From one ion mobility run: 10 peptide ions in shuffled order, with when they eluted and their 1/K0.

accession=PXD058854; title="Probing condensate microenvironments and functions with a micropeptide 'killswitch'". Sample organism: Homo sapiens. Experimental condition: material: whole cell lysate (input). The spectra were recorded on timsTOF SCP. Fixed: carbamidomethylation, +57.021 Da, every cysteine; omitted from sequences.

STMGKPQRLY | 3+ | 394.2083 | 17.2 min | 0.736
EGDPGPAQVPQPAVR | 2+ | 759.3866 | 24.2 min | 0.991
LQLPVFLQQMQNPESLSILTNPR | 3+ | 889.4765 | 62.4 min | 1.097
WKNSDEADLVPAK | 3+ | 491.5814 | 23.1 min | 0.811
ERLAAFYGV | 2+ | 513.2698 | 37.2 min | 0.830
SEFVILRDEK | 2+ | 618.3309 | 28.8 min | 0.940
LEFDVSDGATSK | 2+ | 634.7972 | 28.6 min | 0.926
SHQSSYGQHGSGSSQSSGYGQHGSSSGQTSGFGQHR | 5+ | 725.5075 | 11.5 min | 0.970
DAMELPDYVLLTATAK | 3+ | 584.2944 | 56.1 min | 0.829
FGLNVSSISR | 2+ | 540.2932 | 35.0 min | 0.835